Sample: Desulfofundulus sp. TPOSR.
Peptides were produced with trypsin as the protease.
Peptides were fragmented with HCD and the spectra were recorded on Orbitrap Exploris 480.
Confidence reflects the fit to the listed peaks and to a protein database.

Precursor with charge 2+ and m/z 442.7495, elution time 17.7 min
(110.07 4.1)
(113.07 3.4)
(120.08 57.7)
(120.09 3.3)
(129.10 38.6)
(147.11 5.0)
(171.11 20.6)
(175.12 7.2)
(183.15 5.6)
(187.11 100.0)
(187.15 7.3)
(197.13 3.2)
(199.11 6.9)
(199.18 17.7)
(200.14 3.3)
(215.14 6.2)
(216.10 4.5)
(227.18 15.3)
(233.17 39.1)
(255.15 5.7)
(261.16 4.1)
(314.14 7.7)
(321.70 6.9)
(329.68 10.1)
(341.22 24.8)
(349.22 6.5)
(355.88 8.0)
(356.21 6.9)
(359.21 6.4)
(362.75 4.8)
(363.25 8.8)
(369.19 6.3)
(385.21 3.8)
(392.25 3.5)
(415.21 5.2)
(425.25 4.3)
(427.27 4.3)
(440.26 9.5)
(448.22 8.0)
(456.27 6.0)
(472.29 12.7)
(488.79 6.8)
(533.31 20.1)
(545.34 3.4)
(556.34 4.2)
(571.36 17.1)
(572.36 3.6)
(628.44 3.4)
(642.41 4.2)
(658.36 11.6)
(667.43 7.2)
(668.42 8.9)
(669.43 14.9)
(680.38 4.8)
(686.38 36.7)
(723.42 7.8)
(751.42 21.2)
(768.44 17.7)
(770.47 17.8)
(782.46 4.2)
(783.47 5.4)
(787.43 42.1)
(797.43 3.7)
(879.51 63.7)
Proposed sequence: PTDVLSPR
Conf.: firm, 99%
PTMs: none | Chemical formula: C38H65N11O13 | Mass error: +9.2 ppm | Matched intensity: 19% | Bonds covered: 6 of 7 | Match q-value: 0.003 | Order taken from the database: S6-P7
Fragment assignments:
787.43 → y7
686.38 → y6
171.11 → a2
571.36 → y5
472.29 → y4
314.14 → b3
175.12 → y1
199.11 → b2
359.21 → y3
255.15 → y2-NH3